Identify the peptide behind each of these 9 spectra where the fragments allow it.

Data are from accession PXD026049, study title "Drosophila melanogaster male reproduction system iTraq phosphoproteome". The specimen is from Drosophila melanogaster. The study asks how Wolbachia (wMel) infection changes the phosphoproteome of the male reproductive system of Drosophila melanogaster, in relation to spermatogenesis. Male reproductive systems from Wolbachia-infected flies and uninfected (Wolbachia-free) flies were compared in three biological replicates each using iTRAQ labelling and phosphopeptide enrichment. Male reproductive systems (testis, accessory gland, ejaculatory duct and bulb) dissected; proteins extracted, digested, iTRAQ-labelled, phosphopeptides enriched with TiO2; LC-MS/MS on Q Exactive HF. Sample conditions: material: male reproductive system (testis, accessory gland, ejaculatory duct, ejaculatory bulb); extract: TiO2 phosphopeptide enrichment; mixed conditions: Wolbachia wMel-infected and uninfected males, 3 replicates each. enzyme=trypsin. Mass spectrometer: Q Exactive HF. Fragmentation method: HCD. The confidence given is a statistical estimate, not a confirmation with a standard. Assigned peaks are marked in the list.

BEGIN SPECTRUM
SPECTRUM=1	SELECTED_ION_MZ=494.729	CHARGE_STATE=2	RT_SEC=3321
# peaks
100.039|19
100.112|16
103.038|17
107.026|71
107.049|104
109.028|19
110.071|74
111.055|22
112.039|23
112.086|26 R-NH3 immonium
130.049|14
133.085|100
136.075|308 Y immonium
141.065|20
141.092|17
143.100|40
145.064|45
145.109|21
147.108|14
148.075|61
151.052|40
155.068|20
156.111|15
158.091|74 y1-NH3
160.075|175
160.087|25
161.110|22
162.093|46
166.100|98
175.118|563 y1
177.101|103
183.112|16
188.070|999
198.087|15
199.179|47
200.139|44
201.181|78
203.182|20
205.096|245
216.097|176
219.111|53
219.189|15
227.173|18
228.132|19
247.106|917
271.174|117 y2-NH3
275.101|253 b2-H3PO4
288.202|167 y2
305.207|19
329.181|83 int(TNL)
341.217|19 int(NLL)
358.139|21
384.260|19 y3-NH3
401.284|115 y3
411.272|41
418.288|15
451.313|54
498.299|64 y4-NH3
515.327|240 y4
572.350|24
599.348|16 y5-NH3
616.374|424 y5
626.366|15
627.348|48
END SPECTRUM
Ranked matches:
#1 [+42.0106]-S[+79.9663]YTNLLR: 95%
Elemental formula: C40H66N11O16P | Order not fixed by the main ion series: S1-Y2

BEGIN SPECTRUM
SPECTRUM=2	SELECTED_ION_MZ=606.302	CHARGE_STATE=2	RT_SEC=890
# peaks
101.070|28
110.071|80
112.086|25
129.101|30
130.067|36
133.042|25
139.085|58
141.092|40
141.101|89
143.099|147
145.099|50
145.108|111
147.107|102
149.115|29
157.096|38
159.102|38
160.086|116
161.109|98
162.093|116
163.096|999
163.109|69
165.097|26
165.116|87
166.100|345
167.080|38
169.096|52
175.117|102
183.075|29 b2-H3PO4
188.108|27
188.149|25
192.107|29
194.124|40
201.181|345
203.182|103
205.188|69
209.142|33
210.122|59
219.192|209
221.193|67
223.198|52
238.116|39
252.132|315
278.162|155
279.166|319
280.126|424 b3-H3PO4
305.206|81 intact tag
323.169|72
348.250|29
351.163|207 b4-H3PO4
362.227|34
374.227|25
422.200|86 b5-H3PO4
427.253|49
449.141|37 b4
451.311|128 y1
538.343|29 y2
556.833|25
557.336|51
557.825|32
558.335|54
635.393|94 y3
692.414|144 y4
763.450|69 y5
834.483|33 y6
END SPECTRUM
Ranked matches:
#1 [+42.0106]-AS[+79.9663]PAAGPSK[+304.2054]: 99%
Elemental formula: C42[13C]7H83N13[15N]O19P | Order not fixed by the main ion series: A1-P3

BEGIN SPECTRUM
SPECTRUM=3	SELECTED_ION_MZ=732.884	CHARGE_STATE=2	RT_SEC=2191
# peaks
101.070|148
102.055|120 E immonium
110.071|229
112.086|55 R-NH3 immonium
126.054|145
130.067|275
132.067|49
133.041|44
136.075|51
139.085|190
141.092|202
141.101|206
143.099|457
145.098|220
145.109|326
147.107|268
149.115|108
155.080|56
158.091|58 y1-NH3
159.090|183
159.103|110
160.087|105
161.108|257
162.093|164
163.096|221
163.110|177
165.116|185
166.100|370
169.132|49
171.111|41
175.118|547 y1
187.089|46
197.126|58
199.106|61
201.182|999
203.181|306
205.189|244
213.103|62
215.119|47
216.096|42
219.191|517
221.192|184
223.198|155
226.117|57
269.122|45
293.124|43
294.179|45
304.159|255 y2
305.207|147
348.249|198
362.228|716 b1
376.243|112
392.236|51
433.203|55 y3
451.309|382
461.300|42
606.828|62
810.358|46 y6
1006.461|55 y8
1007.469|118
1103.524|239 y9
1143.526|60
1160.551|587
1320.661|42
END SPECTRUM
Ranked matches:
#1 [+304.2054]-GPPVFTEEER: 99%
Elemental formula: C58[13C]7H101N16[15N]O21 | Order not fixed by the main ion series: P3-V4, F5-E7

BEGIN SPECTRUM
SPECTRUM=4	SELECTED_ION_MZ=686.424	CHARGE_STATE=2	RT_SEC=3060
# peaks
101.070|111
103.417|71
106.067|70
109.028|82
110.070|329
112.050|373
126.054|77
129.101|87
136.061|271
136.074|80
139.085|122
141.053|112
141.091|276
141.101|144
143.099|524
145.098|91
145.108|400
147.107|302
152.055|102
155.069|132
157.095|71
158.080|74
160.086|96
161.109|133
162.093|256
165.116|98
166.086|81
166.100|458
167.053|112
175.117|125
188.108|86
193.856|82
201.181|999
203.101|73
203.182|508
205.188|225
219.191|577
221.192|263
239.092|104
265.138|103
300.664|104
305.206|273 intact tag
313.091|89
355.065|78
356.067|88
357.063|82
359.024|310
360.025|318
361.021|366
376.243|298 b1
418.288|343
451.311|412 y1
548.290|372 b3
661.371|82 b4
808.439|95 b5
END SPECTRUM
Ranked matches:
#1 [+304.2054]-AGDLFLK[+304.2054]: 90%
Elemental formula: C50[13C]14H106N14[15N]2O16 | Order not fixed by the main ion series: G2-D3

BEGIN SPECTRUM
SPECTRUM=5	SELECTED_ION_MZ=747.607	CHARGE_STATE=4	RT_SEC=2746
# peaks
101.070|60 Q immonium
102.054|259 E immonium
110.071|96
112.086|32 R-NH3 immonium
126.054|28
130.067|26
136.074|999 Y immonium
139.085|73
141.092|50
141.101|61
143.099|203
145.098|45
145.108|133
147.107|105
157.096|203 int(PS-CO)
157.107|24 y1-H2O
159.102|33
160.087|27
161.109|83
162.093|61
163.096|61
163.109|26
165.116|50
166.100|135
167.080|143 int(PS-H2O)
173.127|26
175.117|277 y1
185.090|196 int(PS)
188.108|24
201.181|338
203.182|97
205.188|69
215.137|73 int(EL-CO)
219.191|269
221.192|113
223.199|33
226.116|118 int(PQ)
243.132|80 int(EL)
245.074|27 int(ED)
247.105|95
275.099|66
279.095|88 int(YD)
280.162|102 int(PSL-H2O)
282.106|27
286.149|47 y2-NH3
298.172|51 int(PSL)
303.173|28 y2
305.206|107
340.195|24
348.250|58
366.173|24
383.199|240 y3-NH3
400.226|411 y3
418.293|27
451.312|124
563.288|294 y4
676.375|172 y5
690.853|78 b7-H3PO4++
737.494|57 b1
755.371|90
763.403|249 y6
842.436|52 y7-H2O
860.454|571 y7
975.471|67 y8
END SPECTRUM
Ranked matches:
#1 [+304.2054]-K[+304.2054]ESNS[+79.9663]EDELEYDPSLYPQR: 50%
#2 [+304.2054]-K[+304.2054]ES[+79.9663]NSEDELEYDPSLYPQR: 40%
#3 [+304.2054]-K[+304.2054]ESNSEDELEY[+79.9663]DPSLYPQR: 5%

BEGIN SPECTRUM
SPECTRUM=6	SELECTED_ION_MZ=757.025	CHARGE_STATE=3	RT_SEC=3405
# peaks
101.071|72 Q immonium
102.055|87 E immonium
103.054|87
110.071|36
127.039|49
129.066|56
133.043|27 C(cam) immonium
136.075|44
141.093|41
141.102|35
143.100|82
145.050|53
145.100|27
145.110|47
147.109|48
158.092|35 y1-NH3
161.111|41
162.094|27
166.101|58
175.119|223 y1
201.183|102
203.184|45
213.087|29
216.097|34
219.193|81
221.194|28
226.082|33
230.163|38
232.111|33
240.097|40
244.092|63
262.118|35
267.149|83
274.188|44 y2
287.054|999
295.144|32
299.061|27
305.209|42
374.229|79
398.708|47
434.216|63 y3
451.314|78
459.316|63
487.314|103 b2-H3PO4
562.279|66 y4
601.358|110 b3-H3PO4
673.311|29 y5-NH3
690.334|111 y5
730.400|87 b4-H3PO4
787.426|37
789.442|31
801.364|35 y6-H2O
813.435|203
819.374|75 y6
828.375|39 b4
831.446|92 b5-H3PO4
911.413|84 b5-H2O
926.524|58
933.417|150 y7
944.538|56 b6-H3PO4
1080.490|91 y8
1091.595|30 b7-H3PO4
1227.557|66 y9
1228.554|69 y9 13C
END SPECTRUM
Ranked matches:
#1 [+304.2054]-S[+79.9663]LNETIFFNEQQC[+57.0215]VR: 99%
Elemental formula: C88[13C]7H150N26[15N]O33PS | Order not fixed by the main ion series: S1-E4, T5-I6

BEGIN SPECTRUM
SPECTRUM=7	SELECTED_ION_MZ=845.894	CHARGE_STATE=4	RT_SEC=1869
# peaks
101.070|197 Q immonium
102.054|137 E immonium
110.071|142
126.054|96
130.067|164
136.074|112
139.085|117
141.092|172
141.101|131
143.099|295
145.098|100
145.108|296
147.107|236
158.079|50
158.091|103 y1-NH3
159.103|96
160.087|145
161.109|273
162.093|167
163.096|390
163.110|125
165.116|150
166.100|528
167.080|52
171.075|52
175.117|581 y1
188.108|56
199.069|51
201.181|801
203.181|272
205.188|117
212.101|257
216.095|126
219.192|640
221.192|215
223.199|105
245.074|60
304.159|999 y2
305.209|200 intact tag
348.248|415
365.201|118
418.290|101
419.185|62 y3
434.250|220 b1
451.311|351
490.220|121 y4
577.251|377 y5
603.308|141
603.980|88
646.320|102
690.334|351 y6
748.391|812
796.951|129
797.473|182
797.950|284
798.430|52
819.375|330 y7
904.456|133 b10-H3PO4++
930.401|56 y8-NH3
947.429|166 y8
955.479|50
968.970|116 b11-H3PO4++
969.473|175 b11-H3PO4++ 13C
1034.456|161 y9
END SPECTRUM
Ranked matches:
#1 [+304.2054]-ELRK[+304.2054]ES[+79.9663]DDEDEPNTSQELSADER: 98%
Elemental formula: C120[13C]14H219N38[15N]2O59P | Order not fixed by the main ion series: L2-T14

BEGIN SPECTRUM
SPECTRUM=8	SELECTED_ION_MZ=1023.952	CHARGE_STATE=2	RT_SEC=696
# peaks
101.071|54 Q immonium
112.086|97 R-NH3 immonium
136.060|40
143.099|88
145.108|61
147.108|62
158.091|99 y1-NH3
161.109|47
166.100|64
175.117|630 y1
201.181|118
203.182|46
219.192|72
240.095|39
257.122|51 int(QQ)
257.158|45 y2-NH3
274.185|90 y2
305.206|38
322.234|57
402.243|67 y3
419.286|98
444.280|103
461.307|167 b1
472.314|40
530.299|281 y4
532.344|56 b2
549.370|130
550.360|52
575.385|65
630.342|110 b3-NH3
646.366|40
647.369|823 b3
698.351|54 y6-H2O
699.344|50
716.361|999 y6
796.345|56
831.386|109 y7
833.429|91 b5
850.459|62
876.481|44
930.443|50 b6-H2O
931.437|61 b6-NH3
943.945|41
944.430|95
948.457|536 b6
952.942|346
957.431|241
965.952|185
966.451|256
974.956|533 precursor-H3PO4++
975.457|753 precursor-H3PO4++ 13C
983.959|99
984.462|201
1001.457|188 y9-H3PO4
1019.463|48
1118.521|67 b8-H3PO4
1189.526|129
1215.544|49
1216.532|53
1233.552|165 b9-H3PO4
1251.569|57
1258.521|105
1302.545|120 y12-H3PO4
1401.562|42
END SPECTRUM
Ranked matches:
#1 [+304.2054]-RADGEDTS[+79.9663]DGEQQVR: 90%
#2 [+304.2054]-RADGEDT[+79.9663]SDGEQQVR: 10%
Elemental formula: C70[13C]7H128N26[15N]O36P | Order not fixed by the main ion series: G4-E5, T7-S8, G10-E11

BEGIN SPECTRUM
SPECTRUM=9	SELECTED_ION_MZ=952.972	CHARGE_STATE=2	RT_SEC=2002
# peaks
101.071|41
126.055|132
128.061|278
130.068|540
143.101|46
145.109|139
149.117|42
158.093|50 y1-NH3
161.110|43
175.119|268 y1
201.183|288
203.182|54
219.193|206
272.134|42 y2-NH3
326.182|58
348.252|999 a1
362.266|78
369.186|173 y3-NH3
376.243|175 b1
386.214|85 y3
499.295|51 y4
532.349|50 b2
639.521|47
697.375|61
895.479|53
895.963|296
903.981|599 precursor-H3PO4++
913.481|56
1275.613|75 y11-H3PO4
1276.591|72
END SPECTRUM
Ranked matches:
#1 [+304.2054]-ARPC[+57.0215]VSTYS[+79.9663]LPNR: 40%
#2 [+304.2054]-ARPC[+57.0215]VS[+79.9663]TYSLPNR: 35%
#3 [+304.2054]-ARPC[+57.0215]VST[+79.9663]YSLPNR: 15%